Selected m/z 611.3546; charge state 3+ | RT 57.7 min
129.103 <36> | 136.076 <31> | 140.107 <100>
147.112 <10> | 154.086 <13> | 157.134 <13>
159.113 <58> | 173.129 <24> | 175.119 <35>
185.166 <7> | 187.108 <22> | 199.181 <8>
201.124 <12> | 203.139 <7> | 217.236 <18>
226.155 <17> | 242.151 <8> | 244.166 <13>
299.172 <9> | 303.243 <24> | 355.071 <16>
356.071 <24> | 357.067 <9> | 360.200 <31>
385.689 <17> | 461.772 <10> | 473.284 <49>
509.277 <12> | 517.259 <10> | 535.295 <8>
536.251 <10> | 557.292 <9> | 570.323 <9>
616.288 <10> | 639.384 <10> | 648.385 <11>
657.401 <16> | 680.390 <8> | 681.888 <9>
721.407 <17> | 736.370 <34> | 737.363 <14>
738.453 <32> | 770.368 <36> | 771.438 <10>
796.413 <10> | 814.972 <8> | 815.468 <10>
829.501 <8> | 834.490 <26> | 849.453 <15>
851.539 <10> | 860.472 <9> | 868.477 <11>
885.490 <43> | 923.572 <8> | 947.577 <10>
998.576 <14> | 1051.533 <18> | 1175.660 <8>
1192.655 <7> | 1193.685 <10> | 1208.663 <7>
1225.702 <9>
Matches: {"SVVALHNLINNK(+56.03)IANR": "90%"}
Elemental formula: C80H138N26O23
Theoretical neutral mass: 1831.0428 Da
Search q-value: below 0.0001
From protein: 26S proteasome non-ATPase regulatory subunit 7 (PSMD7, P51665)
Location: 268-283
Species: Homo sapiens
Observed mass: 1831.042 Da
Order taken from the database: S1-V2, V3-L5, A14-N15
Annotation: 159.113 = a2, 175.119 = y1, 187.108 = b2, 299.172 = IAN internal, 360.200 = y3, 473.284 = y4, 657.401 = y5, 680.390 = b12^2+, 681.888 = y11^2+, 721.407 = b7, 771.438 = y6, 814.972 = y14-17^2+, 815.468 = y14-17^2+ iso1, 834.490 = b8, 868.477 = y7-17, 885.490 = y7, 947.577 = b9, 998.576 = y8, 1175.660 = b11, 1208.663 = y10-17, 1225.702 = y10

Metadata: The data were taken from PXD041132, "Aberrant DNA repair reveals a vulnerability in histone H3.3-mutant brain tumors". Material from Homo sapiens was analysed. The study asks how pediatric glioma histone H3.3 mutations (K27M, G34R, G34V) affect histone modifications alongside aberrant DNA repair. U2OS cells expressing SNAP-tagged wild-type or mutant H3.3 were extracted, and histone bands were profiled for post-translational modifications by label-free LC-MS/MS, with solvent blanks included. Recorded for this sample: strain: U2OS; material: cells (histone gel bands from total extract). Digestion was done with trypsin. The instrument was Q Exactive HF, and the fragmentation method was HCD.